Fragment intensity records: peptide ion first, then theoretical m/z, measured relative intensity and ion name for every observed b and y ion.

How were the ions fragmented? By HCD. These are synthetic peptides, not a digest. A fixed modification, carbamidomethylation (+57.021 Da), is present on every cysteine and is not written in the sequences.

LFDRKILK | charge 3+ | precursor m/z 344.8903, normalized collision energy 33
147.113 (int. 1.00) "y1" / 187.144 (int. 0.02) "y3^2" / 260.197 (int. 0.40) "y2" /
261.160 (int. 0.03) "b2" / 329.242 (int. 0.12) "y5^2" / 330.695 (int. 0.19) "b5^2" /
373.281 (int. 0.04) "y3" / 376.187 (int. 0.02) "b3" / 386.756 (int. 0.14) "y6^2" /
387.237 (int. 0.13) "b6^2" / 460.290 (int. 0.52) "y7^2" / 501.376 (int. 0.02) "y4" /
657.477 (int. 0.02) "y5" / 660.383 (int. 0.55) "b5" / 772.504 (int. 0.08) "y6" /
773.467 (int. 0.46) "b6"

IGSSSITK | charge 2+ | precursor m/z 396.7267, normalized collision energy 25
147.113 (int. 0.03) "y1" / 171.113 (int. 0.17) "b2" / 248.160 (int. 0.07) "y2" /
258.145 (int. 0.02) "b3" / 361.245 (int. 0.01) "y3" / 432.209 (int. 0.02) "b5" /
448.277 (int. 0.03) "y4" / 535.309 (int. 0.07) "y5" / 622.341 (int. 0.32) "y6" /
679.362 (int. 1.00) "y7"

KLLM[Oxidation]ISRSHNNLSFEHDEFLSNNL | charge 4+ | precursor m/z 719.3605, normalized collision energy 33
132.102 (int. 0.17) "y1" / 242.186 (int. 0.05) "b2" / 246.145 (int. 0.08) "y2" /
355.270 (int. 0.06) "b3" / 437.571 (int. 0.05) "b11^3" / 541.811 (int. 0.03) "b9^2" /
598.832 (int. 0.07) "b10^2" / 642.000 (int. 0.08) "b16^3" / 655.854 (int. 0.09) "b11^2" /
680.342 (int. 0.55) "b17^3" / 712.396 (int. 0.08) "b12^2" / 723.357 (int. 1.00) "b18^3" /
755.912 (int. 0.04) "b13^2" / 772.379 (int. 0.36) "b19^3" / 810.074 (int. 0.04) "b20^3" /
839.085 (int. 0.03) "b21^3" / 878.419 (int. 0.03) "y22^3" / 893.967 (int. 0.17) "b15^2" /
962.497 (int. 0.04) "b16^2" / 1020.010 (int. 0.06) "b17^2" / 1084.531 (int. 0.04) "b18^2" /
1158.066 (int. 0.03) "b19^2"

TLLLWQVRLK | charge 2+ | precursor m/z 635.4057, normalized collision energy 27
147.113 (int. 0.07) "y1" / 215.139 (int. 0.78) "b2" / 260.197 (int. 0.07) "y2" /
328.223 (int. 0.80) "b3" / 415.256 (int. 0.08) "y6^2" / 416.298 (int. 0.17) "y3" /
441.307 (int. 0.20) "b4" / 471.798 (int. 0.23) "y7^2" / 505.811 (int. 0.04) "b8^2" /
515.366 (int. 0.18) "y4" / 528.340 (int. 0.83) "y8^2" / 584.882 (int. 0.10) "y9^2" /
627.386 (int. 0.12) "b5" / 643.425 (int. 0.46) "y5" / 755.445 (int. 0.03) "b6" /
829.504 (int. 1.00) "y6" / 854.513 (int. 0.02) "b7" / 942.588 (int. 0.58) "y7" /
1010.615 (int. 0.08) "b8" / 1055.672 (int. 0.39) "y8" / 1123.699 (int. 0.06) "b9"

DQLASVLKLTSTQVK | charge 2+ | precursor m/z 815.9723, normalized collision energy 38
147.113 (int. 0.10) "y1" / 244.093 (int. 1.00) "b2" / 246.181 (int. 0.09) "y2" /
357.177 (int. 0.30) "b3" / 374.240 (int. 0.03) "y3" / 428.214 (int. 0.10) "b4" /
475.287 (int. 0.05) "y4" / 515.246 (int. 0.04) "b5" / 562.320 (int. 0.09) "y5" /
602.369 (int. 0.02) "y11^2" / 614.314 (int. 0.02) "b6" / 637.888 (int. 0.01) "y12^2" /
663.367 (int. 0.15) "y6" / 694.430 (int. 0.01) "y13^2" / 727.398 (int. 0.02) "b7" /
758.459 (int. 0.05) "y14^2" / 776.451 (int. 0.16) "y7" / 904.546 (int. 0.14) "y8" /
968.578 (int. 0.02) "b9" / 1017.630 (int. 0.13) "y9" / 1116.699 (int. 0.03) "y10" /
1203.731 (int. 0.09) "y11" / 1274.768 (int. 0.06) "y12" / 1387.852 (int. 0.02) "y13"

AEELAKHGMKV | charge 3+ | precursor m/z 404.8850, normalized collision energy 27
118.086 (int. 0.09) "y1" / 201.087 (int. 0.66) "b2" / 246.181 (int. 0.16) "y2" /
286.155 (int. 0.08) "y5^2" / 330.130 (int. 0.10) "b3" / 350.202 (int. 0.05) "y6^2" /
377.222 (int. 0.03) "y3" / 385.721 (int. 0.21) "y7^2" / 434.243 (int. 0.14) "y4" /
442.263 (int. 0.53) "y8^2" / 506.784 (int. 1.00) "y9^2" / 548.284 (int. 0.06) "b10^2" /
571.302 (int. 0.70) "y5" / 699.397 (int. 0.10) "y6" / 770.434 (int. 0.22) "y7" /
883.518 (int. 0.04) "y8"

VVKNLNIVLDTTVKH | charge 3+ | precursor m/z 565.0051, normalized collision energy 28
156.077 (int. 0.42) "y1" / 199.144 (int. 0.24) "b2" / 284.172 (int. 0.21) "y2" /
293.171 (int. 0.09) "y5^2" / 327.239 (int. 0.02) "b3" / 334.708 (int. 0.21) "b6^2" /
350.685 (int. 0.09) "y6^2" / 383.240 (int. 0.10) "y3" / 391.250 (int. 0.37) "b7^2" /
407.227 (int. 0.37) "y7^2" / 440.784 (int. 0.17) "b8^2" / 441.282 (int. 0.12) "b4" /
456.761 (int. 0.18) "y8^2" / 484.288 (int. 0.11) "y4" / 497.326 (int. 0.03) "b9^2" /
513.303 (int. 0.05) "y9^2" / 554.366 (int. 0.06) "b5" / 554.840 (int. 0.02) "b10^2" /
570.325 (int. 0.04) "y10^2" / 585.336 (int. 0.26) "y5" / 605.364 (int. 0.02) "b11^2" /
626.867 (int. 0.05) "y11^2" / 668.409 (int. 0.53) "b6" / 683.888 (int. 0.23) "y12^2" /
700.362 (int. 0.66) "y6" / 747.936 (int. 0.78) "y13^2" / 781.493 (int. 0.74) "b7" /
797.470 (int. 0.13) "y14^2" / 813.446 (int. 1.00) "y7" / 880.561 (int. 0.23) "b8" /
912.515 (int. 0.26) "y8" / 993.646 (int. 0.02) "b9" / 1025.599 (int. 0.02) "y9" /
1108.672 (int. 0.03) "b10" / 1139.642 (int. 0.02) "y10" / 1409.836 (int. 0.02) "b13"

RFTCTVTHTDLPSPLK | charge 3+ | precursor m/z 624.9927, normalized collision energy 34
147.113 (int. 0.55) "y1" / 260.197 (int. 0.10) "y2" / 333.655 (int. 0.03) "b5^2" /
357.250 (int. 0.37) "y3" / 405.224 (int. 0.03) "b3" / 433.713 (int. 0.06) "b7^2" /
444.282 (int. 0.06) "y4" / 502.243 (int. 0.09) "b8^2" / 504.280 (int. 0.07) "y9^2" /
541.334 (int. 0.20) "y5" / 552.766 (int. 0.11) "b9^2" / 554.803 (int. 0.03) "y10^2" /
565.255 (int. 0.06) "b4" / 610.280 (int. 1.00) "b10^2" / 654.419 (int. 0.10) "y6" /
666.303 (int. 0.16) "b5" / 666.822 (int. 0.61) "b11^2" / 715.348 (int. 0.07) "b12^2" /
758.864 (int. 0.22) "b13^2" / 765.371 (int. 0.16) "b6" / 769.445 (int. 0.11) "y7" /
866.419 (int. 0.27) "b7" / 870.493 (int. 0.20) "y8" / 1003.478 (int. 0.05) "b8" /
1007.552 (int. 0.07) "y9" / 1108.600 (int. 0.05) "y10" / 1219.552 (int. 0.07) "b10" /
1332.636 (int. 0.03) "b11"

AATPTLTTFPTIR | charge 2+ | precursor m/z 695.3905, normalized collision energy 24
143.081 (int. 0.04) "b2" / 175.119 (int. 0.02) "y1" / 244.129 (int. 0.11) "b3" /
442.230 (int. 0.01) "b5" / 486.303 (int. 0.14) "y4" / 555.314 (int. 0.04) "b6" /
573.830 (int. 1.00) "y10^2" / 624.353 (int. 0.29) "y11^2" / 633.372 (int. 0.10) "y5" /
656.361 (int. 0.02) "b7" / 734.420 (int. 0.14) "y6" / 835.467 (int. 0.29) "y7" /
948.551 (int. 0.10) "y8" / 1049.599 (int. 0.07) "y9" / 1146.652 (int. 0.21) "y10"

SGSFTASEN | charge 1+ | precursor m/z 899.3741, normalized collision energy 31
232.093 (int. 0.79) "b3" / 262.103 (int. 0.50) "y2" / 349.135 (int. 0.61) "y3" /
480.209 (int. 0.88) "b5" / 551.246 (int. 1.00) "b6" / 638.278 (int. 0.39) "b7"

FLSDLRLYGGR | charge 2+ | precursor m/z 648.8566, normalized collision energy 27
175.119 (int. 0.05) "y1" / 261.160 (int. 0.07) "b2" / 289.162 (int. 0.03) "y3" /
361.209 (int. 0.02) "y6^2" / 417.751 (int. 1.00) "y7^2" / 452.225 (int. 0.03) "y4" /
463.219 (int. 0.01) "b4" / 475.264 (int. 0.03) "y8^2" / 518.780 (int. 0.04) "y9^2" /
565.309 (int. 0.05) "y5" / 575.322 (int. 0.02) "y10^2" / 732.404 (int. 0.02) "b6" /
1008.551 (int. 0.01) "b8" / 1036.553 (int. 0.27) "y9"